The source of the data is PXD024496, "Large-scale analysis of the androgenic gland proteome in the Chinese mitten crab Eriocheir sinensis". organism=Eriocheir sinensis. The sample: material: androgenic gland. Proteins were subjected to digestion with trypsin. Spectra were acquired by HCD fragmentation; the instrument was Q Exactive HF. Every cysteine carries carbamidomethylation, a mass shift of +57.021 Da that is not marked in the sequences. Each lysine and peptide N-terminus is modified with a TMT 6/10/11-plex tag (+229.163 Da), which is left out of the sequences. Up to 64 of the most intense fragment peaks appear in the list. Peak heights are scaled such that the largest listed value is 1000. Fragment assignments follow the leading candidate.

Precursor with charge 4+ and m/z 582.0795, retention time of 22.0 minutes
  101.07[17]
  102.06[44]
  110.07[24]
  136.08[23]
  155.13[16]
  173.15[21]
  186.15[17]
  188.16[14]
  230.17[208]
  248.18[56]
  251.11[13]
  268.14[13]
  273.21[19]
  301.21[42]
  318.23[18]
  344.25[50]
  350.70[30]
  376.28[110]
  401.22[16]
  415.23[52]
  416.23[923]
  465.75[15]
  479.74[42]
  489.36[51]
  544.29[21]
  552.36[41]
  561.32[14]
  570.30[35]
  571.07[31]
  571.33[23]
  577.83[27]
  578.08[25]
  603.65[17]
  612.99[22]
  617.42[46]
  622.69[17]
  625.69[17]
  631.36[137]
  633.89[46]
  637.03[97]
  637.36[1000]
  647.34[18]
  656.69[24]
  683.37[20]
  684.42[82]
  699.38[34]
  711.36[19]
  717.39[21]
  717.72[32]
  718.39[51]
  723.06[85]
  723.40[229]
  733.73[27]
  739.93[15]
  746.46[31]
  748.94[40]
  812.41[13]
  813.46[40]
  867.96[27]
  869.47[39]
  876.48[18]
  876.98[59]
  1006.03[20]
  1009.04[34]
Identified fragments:
- 376.28: y1 +K
- 489.36: y2 +I
- 617.42: y3 +Q
- 746.46: y4 +E
- 552.36: y5++ +K
- 633.89: y6++ +Y
- 684.42: y7++ +T
- 748.94: y8++ +E
- 813.46: y9++ +E
- 637.36: y11+++ +QR
- 301.21: b1 +A
- 416.23: b2 +N[Deamidated]
- 544.29: b3 +Q
- 350.70: b4++ +R
- 479.74: b6++ +EE
- 570.30: b10+++
- 612.99: b11+++ +Q
- 739.93: y8-H2O++
- 683.37: b4-NH3
- 812.41: b5-NH3
- 273.21: a1
- 577.83: precursor-NH3++++
- 101.07: Q immonium
- 102.06: E immonium
- 136.08: Y immonium
- 230.17: intact tag
- 578.08: precursor-NH3++++ M+1
Leading candidate: AN[Deamidated]QREETYKEQIK
Match probability: 0.98
Monoisotopic mass: 2324.2945 Da
Mass error: -2.4 ppm
Matched intensity: 68%
Bonds covered: 12 of 12
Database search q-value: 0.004
Observed mass: 2324.289 Da
Residues whose order the peaks leave open: none